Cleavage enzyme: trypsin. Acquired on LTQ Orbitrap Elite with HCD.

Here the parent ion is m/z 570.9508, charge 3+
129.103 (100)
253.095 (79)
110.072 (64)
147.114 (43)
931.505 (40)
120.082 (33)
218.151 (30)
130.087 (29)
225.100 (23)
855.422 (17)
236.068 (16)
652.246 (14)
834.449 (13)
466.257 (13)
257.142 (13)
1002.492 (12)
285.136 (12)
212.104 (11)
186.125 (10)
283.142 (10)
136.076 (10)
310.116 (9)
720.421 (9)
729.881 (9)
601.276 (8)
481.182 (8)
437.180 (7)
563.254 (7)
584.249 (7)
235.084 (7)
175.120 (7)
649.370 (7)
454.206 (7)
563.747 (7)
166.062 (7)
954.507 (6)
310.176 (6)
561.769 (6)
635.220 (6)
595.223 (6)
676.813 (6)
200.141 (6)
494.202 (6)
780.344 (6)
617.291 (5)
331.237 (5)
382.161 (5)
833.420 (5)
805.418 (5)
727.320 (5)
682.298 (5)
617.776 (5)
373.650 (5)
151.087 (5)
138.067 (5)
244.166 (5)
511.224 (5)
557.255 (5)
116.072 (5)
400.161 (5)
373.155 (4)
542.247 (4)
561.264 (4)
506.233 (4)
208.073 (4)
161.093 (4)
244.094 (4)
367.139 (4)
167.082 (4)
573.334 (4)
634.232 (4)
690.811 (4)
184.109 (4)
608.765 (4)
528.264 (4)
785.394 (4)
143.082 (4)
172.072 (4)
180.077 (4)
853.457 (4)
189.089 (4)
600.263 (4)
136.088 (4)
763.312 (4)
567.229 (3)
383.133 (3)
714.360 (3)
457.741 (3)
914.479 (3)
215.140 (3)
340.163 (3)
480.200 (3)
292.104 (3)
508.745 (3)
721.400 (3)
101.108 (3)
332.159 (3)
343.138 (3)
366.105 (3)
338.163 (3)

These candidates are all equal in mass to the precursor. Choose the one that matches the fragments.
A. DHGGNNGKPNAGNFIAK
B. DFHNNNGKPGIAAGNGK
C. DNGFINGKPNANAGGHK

A.

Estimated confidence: near certain
Assigned peaks: [(129.103, "y1-H2O+"), (253.095, "b2+"), (110.072, "Imm-H"), (147.114, "y1+"), (931.505, "y9+"), (120.082, "Imm-F"), (218.151, "y2+"), (130.087, "y1-NH3+"), (225.100, "a2+"), (652.246, "b7+"), (834.449, "y8+"), (466.257, "y9++"), (212.104, "int PN"), (186.125, "int GK"), (283.142, "int PNA"), (310.116, "b3+"), (729.881, "y15++"), (601.276, "int PNAGNF"), (481.182, "b5+"), (235.084, "b2-H2O+"), (649.370, "y6+"), (454.206, "int PNAGN"), (635.220, "b7-NH3+"), (595.223, "b6+"), (200.141, "y2-H2O+"), (780.344, "b8+"), (331.237, "y3+"), (382.161, "b8-NH3++"), (682.298, "b14-NH3++"), (367.139, "b4+"), (634.232, "b7-H2O+"), (690.811, "b14++"), (184.109, "int PN-CO"), (608.765, "b13-NH3++"), (172.072, "int GN"), (763.312, "b8-NH3+"), (567.229, "a6+"), (457.741, "y9-NH3++"), (914.479, "y9-NH3+"), (340.163, "int PNAG"), (292.104, "b3-H2O+"), (101.108, "Imm-K"), (343.138, "int GGNN")]